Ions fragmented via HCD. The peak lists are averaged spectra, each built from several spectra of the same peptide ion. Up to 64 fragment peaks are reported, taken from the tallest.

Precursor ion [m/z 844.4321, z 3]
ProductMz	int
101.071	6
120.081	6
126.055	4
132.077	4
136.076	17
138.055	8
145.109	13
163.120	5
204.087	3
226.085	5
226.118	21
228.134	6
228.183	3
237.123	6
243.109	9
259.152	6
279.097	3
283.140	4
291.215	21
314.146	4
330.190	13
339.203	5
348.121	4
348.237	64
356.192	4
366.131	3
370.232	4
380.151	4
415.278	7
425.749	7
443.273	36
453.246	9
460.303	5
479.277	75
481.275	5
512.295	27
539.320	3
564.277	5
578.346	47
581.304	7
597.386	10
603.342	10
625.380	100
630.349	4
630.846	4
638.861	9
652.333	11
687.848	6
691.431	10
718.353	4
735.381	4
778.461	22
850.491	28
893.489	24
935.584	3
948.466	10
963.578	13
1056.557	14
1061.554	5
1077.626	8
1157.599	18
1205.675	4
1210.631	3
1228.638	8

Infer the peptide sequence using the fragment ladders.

The precursor sits at m/z 844.4321 with charge 3+, so the neutral mass is 2530.274 Da.

Starting from water plus a proton (19.018), the y series reads from the C-terminus:
y1 291.215: +272.197 = K(+144.10)
y2 348.237: +57.022 = G
y3 479.277: +131.040 = M
y4 578.346: +99.069 = V
y5 691.431: +113.085 = L/I
y6 778.461: +87.030 = S
y7 893.489: +115.028 = D
y8 1056.557: +163.068 = Y
y9 1157.599: +101.042 = T
y10 1228.638: +71.039 = A
Beyond the last y ion, up to the whole peptide (MH+): 1302.64 = unidentified residues

b series | from N-terminus | start H+ (1.007):
b1 259.152: +258.145 = N with the terminal +144.10
b2 330.190: +71.038 = A
b3 443.273: +113.083 = L/I
b 948.466: +505.193 = unidentified residues
b 1061.554: +113.088 = L/I

b 1061.554 plus y 1228.638 differs from the neutral mass plus two protons by 242.10 = a gap consistent with N + Q

Together the steps give [iTRAQ4plex]-NAL[gap 505.193]L[gap 242.10]ATYDSLVMGK[iTRAQ4plex], with each open stretch written as its mass. L = Leu or Ile.

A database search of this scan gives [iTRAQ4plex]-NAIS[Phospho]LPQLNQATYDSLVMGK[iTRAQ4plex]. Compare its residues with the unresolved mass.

505.193 = S[Phospho]LPQ (calculated 505.194)
242.10 = NQ (calculated 242.102)
Peptide mass: 2530.275 Da (calculated).

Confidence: 99%
Peak annotations: 291.22 = y1, 348.24 = y2, 479.28 = y3, 578.35 = y4, 691.43 = y5, 778.46 = y6, 893.49 = y7, 1056.56 = y8, 1157.60 = y9, 1228.64 = y10, 259.15 = b1, 330.19 = b2, 443.27 = b3, 948.47 = b7, 1061.55 = b8, 1210.63 = y10-18, 512.30 = b4-98, 625.38 = b5-98, 850.49 = b7-98, 963.58 = b8-98, 1077.63 = b9-98, 1205.68 = b10-98, 415.28 = a3, 226.12 = internal PQ, 228.13 = internal LN, 243.11 = internal NQ, 279.10 = internal YD, 314.15 = internal NQA, 339.20 = internal LPQ, 348.12 = internal YDS-18, 356.19 = internal QLN, 366.13 = internal YDS, 380.15 = internal TYD, 453.25 = internal PQLN, 581.30 = internal PQLNQ, 652.33 = internal PQLNQA, 101.07 = imm(Q), 136.08 = imm(Y), 145.11 = cleaved tag